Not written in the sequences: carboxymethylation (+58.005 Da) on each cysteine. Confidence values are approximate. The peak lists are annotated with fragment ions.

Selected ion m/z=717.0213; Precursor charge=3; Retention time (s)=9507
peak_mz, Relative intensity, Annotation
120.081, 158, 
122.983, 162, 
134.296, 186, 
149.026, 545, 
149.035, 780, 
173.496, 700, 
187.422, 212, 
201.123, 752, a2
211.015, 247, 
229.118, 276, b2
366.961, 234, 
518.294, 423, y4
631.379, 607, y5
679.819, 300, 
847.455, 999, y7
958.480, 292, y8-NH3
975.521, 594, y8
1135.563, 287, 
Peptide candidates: {"DLQWEM(+15.99)ELLQSELTELR": "90%"}
Calculated monoisotopic mass: 2148.0409 Da
Mass error: +0.6 ppm
Matched intensity: 51%
Cleavages seen: 5 of 16
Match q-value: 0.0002
Taxon: Homo sapiens
Residues the ladder does not order: D1-L2, Q3-L9, S11-E12, T14-R17

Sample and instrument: Sampled organism(s): Homo sapiens. Sample details: material: immortalized podocytes, streptavidin pulldown. Proteolysis was carried out with trypsin. Instrument of acquisition: Orbitrap Fusion.